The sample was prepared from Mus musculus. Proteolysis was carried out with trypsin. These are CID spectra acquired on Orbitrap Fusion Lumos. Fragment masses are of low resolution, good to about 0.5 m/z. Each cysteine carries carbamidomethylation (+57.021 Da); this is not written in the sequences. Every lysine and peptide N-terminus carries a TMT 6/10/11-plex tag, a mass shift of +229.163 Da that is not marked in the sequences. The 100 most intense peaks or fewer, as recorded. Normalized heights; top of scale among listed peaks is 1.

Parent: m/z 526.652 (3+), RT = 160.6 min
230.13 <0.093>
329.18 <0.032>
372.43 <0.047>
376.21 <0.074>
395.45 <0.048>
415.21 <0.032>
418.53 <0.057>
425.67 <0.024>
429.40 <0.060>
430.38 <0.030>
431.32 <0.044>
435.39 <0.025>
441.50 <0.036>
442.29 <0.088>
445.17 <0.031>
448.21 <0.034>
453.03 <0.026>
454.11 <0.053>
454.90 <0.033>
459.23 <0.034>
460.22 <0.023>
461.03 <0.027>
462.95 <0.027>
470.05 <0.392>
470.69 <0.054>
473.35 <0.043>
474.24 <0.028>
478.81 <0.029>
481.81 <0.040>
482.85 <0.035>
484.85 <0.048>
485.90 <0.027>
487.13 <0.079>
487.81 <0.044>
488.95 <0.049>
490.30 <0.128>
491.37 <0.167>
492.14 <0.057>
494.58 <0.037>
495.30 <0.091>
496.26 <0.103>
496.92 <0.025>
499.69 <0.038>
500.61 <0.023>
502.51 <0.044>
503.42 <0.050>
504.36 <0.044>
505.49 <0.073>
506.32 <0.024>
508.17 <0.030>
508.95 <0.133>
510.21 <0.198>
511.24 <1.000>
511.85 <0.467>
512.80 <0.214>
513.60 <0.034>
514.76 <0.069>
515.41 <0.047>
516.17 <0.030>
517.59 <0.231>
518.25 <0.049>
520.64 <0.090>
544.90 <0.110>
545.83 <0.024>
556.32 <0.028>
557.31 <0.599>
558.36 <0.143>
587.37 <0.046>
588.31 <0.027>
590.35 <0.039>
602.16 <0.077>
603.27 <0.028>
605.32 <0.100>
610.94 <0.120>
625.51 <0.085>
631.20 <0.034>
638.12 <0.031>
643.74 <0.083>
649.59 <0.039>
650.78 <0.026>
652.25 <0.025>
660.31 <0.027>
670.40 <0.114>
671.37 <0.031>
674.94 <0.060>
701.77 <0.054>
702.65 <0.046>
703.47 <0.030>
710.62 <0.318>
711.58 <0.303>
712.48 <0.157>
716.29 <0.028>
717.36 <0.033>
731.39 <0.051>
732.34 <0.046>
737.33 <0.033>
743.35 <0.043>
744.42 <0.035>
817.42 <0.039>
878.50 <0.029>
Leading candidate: VLDIFRDNK
Estimated confidence: very strong
Lower-ranked matches: none close
Mods: only the fixed ones; Elemental formula: C66[13C]8H122N16[15N]2O19; Matched intensity: 31%; Species: Mus musculus
Matched peaks: 329.18 b1+, 376.21 y1+, 442.29 b2+, 490.30 y2+, 511.24 y6++, 520.64 precursor-H2O+++, 544.90 b7++, 557.31 b3+, 558.36 b3+ M+1, 605.32 y3+, 625.51 y8++, 670.40 b4+, 671.37 b4+ M+1, 817.42 b5+